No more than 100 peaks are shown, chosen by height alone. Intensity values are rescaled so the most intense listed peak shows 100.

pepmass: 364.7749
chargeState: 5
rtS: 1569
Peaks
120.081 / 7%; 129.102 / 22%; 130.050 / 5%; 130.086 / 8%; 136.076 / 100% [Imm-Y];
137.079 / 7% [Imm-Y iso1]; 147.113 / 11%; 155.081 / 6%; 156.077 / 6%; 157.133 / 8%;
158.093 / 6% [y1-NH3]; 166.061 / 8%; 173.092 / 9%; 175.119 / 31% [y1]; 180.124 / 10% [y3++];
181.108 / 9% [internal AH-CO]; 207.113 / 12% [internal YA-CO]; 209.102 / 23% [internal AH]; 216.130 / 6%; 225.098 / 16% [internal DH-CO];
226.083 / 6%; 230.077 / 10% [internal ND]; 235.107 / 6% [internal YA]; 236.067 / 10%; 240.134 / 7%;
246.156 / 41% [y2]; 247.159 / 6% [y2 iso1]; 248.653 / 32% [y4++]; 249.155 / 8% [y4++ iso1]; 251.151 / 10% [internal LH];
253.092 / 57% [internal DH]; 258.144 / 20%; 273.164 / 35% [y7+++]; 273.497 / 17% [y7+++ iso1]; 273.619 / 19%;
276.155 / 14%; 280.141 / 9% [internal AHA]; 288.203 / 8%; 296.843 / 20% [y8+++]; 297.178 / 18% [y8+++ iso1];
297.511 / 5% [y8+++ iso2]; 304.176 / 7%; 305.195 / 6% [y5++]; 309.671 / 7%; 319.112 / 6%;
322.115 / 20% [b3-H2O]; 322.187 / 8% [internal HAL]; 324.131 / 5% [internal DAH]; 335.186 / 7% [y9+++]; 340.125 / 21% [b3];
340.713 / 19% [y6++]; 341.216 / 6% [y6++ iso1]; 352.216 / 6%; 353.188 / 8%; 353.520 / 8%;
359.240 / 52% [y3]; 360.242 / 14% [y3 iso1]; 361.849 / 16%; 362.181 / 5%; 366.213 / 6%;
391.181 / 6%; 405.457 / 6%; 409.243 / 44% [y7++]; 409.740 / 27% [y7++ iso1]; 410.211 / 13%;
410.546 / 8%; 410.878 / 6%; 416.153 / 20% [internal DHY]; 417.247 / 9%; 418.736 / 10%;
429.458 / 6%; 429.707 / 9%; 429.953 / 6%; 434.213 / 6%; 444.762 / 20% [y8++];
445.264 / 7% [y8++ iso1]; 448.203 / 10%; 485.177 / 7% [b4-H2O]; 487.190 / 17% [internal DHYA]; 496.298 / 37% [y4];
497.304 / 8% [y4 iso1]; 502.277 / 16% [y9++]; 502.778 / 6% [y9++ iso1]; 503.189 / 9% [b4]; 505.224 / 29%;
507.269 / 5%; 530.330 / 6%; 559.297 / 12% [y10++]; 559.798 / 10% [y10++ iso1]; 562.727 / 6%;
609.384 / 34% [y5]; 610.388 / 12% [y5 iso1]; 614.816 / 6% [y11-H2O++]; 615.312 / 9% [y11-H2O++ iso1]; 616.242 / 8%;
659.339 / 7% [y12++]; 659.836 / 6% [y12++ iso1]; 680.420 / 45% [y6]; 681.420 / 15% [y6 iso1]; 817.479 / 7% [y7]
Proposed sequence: SDHYAENDAHALHLAR [0.99]
Mods: none | Formula: C77H114N26O26 | Theoretical neutral mass: 1818.8398 Da | Matched intensity: 72% | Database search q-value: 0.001 | Source protein: Propionyl CoA carboxylase beta subunit (lpg1827, Q5ZUH1) | Position in protein: 245-260 | Neutral mass: 1818.838 Da | Peptide ends: one end was not made by the enzyme | Order taken from the database: S1-H3, A5-E6

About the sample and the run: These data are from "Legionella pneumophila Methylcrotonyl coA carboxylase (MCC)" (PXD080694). Organisms in this study: Legionella pneumophila subsp. pneumophila and Legionella pneumophila subsp. pneumophila str. Philadelphia 1. Sample details: strain: Philadelphia 1 (ATCC 33152); extract: StrepXT affinity purification, SDS-PAGE gel band. The digest was prepared with trypsin. Data acquired on Orbitrap Exploris 240.